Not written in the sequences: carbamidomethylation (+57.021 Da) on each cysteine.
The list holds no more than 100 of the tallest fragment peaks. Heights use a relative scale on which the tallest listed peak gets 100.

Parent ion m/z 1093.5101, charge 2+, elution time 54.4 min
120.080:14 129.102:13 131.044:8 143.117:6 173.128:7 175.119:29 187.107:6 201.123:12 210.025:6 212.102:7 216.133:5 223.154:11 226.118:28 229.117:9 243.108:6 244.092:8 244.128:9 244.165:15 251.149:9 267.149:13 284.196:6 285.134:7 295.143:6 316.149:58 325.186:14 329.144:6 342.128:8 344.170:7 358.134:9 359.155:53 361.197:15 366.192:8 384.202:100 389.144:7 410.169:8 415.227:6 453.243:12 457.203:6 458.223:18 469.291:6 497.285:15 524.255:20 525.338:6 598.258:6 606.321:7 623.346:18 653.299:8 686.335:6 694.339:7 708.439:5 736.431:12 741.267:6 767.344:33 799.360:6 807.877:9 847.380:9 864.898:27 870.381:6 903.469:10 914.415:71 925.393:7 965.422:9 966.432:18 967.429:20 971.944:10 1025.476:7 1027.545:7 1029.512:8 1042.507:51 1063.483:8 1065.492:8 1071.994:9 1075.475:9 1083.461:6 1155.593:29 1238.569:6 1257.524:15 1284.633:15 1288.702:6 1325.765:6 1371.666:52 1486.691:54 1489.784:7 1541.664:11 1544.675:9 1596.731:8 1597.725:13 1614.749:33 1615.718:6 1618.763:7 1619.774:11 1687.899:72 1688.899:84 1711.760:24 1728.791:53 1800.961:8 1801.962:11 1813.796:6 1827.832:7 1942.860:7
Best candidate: [Carbamyl]-SLDVNQDSELKFNEYWR [very strong, 99%]
Elemental formula: C96H140N26O33
Backbone bonds with an ion: 16 of 16
Protein's organism: Homo sapiens
Fragment annotation: 914.415 y6+ | 1486.691 y11+ | 1728.791 y13+ | 359.155 b3+ | 1371.666 y10+ | 1042.507 y7+ | 1614.749 y12+ | 767.344 y5+ | 1155.593 y8+ | 175.119 y1+ | 226.118 b2-H2O+ | 864.898 y13++ | 1711.760 y13-NH3+ | 524.255 y3+ | 458.223 b4+ | 1284.633 y9+ | 361.197 y2+ | 120.080 Imm-F | 1597.725 y12-NH3+ | 201.123 int LD-CO | 971.944 y15++ | 358.134 int NQD | 229.117 int LD | 807.877 y12++ | 244.128 b2+ | 131.044 b1+ | 244.092 int QD | 653.299 y4+ | 1596.731 y12-H2O+ | 1025.476 y7-NH3+ | 344.170 y2-NH3+ | 686.335 y10++ | 243.108 int NQ | 457.203 int DVNQ | 799.360 y12-NH3++ | 329.144 int DVN | 216.133 a2+

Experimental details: Sampled organism(s): Homo sapiens. Sample details: clinical group: histologically normal; time: fetal; material: testis; extract: basic reversed-phase peptide fractionation; method: basic reversed-phase fractionation, LTQ Orbitrap Elite; fraction: 03. The proteins underwent trypsin digestion. Fragmentation mode: HCD.